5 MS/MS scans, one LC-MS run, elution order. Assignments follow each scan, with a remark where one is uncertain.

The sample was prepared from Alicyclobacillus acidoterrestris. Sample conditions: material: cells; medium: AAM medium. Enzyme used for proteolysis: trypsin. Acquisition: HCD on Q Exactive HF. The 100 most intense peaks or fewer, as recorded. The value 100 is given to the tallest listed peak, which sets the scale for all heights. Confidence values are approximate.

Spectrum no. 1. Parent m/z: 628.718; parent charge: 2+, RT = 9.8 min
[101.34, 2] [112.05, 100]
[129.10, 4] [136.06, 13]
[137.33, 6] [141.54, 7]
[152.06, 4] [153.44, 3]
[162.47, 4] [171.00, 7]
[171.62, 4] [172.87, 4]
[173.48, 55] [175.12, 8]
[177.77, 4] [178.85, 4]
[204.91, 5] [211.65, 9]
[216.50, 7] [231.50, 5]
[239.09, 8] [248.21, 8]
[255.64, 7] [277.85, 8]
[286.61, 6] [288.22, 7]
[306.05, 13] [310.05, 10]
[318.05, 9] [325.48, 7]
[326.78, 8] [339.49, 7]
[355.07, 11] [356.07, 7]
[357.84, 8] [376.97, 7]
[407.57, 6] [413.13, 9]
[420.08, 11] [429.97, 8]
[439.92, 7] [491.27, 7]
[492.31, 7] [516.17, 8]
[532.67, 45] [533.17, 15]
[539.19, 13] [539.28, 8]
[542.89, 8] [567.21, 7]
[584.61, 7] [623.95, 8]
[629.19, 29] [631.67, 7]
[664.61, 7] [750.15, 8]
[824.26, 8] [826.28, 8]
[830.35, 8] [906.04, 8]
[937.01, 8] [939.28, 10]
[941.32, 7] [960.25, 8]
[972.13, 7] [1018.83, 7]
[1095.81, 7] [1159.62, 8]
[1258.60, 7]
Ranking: unassigned
Measured neutral mass: 1255.421 Da

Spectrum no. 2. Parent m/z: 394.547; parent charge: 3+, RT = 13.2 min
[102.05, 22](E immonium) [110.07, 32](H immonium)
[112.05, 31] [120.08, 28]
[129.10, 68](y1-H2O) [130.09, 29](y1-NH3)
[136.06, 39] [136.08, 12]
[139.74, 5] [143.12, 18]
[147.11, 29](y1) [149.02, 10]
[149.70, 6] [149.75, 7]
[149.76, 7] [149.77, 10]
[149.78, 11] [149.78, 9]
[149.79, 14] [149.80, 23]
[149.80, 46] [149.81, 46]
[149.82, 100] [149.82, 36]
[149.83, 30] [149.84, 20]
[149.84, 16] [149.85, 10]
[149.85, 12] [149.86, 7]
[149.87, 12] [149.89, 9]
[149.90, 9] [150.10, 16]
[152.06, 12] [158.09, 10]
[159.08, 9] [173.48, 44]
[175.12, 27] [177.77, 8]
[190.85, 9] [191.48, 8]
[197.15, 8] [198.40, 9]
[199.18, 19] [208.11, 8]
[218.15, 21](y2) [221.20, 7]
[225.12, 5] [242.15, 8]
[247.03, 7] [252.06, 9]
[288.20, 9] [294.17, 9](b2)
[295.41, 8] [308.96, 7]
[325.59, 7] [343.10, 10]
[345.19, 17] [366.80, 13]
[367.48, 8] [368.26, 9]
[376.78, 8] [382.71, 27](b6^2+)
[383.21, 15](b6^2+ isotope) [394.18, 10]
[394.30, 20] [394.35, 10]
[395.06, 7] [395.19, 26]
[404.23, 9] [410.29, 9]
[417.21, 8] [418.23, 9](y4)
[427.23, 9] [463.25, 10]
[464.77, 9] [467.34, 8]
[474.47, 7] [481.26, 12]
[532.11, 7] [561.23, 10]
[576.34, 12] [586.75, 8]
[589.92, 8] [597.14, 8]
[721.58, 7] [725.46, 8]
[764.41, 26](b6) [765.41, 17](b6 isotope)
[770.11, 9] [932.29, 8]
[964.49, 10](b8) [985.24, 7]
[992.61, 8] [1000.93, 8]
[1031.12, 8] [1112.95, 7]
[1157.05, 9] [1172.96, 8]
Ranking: {"HRIIEDAEAK": "50%", "other": "50%"}
Measured neutral mass: 1180.619 Da

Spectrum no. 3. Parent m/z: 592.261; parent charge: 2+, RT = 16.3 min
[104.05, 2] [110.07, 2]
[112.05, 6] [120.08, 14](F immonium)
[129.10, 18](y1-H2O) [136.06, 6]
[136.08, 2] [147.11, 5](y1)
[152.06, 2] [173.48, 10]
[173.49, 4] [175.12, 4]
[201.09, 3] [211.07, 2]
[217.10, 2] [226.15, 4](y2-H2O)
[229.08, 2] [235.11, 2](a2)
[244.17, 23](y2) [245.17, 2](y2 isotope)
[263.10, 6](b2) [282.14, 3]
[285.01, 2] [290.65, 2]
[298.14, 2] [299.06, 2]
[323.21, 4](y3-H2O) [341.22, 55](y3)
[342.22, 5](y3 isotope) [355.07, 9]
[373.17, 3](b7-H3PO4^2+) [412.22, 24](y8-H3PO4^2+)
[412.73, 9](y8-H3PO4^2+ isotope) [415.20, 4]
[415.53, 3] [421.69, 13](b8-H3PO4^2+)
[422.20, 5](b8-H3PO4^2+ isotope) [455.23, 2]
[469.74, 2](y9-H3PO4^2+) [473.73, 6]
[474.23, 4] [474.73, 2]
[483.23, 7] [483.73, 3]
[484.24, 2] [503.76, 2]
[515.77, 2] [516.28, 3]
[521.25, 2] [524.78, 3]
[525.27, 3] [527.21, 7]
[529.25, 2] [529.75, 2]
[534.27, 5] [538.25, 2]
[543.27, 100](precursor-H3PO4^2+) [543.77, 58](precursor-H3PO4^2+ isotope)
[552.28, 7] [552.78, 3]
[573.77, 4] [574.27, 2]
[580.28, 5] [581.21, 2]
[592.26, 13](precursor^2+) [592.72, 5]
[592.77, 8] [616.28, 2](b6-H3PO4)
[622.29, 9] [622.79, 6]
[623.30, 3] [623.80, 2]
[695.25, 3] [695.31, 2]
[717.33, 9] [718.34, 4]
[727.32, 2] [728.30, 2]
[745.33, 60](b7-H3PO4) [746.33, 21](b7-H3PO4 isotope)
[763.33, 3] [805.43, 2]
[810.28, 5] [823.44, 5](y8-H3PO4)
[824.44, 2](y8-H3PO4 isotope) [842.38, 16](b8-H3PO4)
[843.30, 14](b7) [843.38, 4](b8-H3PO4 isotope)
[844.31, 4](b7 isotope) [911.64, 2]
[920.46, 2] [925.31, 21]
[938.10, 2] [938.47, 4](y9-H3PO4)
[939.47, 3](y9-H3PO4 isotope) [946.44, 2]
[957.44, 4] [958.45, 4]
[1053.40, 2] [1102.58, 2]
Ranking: {"FDAS[Phospho]RGEPPK": "99%"}
PTMs: phosphorylation on S4
From protein: MBL fold metallo-hydrolase (K1I37_03415, T0CRV2)
Protein positions: 111-120
Taxon: Alicyclobacillus acidoterrestris
Measured neutral mass: 1182.507 Da

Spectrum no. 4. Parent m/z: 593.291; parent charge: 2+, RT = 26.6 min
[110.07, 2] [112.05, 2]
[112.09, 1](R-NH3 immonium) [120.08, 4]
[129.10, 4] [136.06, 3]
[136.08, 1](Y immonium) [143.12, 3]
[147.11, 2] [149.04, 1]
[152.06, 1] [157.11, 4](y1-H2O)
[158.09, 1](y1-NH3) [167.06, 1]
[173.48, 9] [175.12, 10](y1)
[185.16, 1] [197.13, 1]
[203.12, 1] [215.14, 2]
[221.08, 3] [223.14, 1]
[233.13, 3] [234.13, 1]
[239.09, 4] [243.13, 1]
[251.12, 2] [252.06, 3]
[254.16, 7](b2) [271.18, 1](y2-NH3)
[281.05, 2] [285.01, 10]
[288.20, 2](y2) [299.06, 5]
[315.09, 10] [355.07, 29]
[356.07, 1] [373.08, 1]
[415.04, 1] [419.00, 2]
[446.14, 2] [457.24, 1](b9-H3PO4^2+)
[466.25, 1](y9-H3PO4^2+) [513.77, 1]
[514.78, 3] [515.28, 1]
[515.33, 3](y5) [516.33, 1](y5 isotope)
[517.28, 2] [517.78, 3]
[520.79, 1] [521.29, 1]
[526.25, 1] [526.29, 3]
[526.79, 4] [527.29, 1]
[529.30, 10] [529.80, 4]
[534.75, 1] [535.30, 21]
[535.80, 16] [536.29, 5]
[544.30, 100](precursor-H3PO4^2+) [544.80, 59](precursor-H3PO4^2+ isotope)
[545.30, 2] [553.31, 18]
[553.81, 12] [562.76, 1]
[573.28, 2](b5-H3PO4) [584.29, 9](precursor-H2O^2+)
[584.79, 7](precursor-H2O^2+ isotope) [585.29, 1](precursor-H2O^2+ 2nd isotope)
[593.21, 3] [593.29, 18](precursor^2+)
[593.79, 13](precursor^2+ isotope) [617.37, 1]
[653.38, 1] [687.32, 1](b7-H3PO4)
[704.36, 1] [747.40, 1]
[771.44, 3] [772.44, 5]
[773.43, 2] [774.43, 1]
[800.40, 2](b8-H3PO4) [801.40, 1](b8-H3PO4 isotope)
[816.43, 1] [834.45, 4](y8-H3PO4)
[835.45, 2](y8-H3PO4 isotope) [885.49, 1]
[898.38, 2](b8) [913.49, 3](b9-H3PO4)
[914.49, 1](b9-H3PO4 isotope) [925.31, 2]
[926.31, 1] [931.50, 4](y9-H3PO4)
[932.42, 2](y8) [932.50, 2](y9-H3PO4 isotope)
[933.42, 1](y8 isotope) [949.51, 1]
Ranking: {"RPYSS[Phospho]GGILR": "20%", "RPYS[Phospho]SGGILR": "10%", "other": "70%"}
Measured neutral mass: 1184.567 Da

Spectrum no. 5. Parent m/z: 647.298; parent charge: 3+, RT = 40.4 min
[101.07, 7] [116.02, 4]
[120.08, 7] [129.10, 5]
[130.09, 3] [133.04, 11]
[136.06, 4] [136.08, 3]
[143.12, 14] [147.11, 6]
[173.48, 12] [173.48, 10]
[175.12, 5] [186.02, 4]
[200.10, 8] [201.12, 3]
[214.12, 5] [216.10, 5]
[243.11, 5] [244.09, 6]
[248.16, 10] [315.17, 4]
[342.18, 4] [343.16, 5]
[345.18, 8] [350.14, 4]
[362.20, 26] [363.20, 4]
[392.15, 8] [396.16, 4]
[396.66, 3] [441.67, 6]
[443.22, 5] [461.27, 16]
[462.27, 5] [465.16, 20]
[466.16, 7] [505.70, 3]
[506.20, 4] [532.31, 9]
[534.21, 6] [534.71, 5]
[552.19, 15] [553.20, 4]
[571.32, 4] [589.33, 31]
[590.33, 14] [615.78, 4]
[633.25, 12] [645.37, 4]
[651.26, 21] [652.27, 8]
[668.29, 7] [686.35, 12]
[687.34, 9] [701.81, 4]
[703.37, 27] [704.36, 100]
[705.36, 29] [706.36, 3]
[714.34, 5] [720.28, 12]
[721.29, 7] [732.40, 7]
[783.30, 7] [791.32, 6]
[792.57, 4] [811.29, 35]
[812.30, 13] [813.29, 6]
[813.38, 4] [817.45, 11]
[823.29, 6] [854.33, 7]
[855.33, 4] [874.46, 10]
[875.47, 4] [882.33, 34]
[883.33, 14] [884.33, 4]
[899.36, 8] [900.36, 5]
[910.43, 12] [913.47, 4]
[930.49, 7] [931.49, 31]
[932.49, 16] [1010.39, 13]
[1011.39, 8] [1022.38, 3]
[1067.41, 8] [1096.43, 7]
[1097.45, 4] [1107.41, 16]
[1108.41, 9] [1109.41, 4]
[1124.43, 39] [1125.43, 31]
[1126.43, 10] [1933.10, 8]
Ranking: no reliable match
Measured neutral mass: 1938.872 Da